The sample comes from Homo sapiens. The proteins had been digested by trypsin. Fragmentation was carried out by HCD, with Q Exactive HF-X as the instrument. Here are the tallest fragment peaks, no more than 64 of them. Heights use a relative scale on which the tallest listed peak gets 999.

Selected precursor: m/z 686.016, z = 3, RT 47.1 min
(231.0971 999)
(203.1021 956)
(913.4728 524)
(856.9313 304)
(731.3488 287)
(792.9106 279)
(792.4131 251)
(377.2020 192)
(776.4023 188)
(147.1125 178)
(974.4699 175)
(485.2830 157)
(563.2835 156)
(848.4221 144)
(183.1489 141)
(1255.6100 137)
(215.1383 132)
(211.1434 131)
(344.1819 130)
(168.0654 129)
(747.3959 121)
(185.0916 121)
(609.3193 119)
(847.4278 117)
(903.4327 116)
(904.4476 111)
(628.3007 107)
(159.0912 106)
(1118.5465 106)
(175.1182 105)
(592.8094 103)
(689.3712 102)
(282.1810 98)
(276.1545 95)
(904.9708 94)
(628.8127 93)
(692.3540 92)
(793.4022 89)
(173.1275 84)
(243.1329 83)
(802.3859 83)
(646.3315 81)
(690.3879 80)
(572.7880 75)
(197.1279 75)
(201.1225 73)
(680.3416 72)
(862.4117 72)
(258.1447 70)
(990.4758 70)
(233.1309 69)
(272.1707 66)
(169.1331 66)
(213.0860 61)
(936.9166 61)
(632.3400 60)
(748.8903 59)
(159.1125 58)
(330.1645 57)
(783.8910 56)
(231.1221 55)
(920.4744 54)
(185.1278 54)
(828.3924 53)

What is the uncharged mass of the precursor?
By the relation M = (m/z − 1.00728) × 3, M is 2055.026 Da.

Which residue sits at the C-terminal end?
Lysine, symbol K.

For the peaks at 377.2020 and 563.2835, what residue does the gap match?
Spacing 186.0815 -> tryptophan (W), residue mass 186.0793.

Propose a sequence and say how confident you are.
TELESLKHQQDALWTEK
P(correct): 99%
Competing matches: none close

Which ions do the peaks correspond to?
147.1125	y1
276.1545	y2
377.2020	y3
563.2835	y4
747.3959	y6
990.4758	y8
1118.5465	y9
1255.6100	y10
628.3007	y10 2+
692.3540	y11 2+
748.8903	y12 2+
792.4131	y13 2+
856.9313	y14 2+
913.4728	y15 2+
609.3193	y15 3+
231.0971	b2
344.1819	b3
258.1447	y2-H2O
783.8910	y13-NH3 2+
848.4221	y14-NH3 2+
904.9708	y15-NH3 2+
213.0860	b2-H2O
920.4744	b8-H2O
203.1021	a2
680.3416	p-NH3 3+
173.1275	internal-SL-CO
185.1278	internal-AL
201.1225	internal-SL
215.1383	internal-EL-CO
243.1329	internal-EL
330.1645	internal-LES
159.0912	Imm-W
792.9106	y13 2+ isotope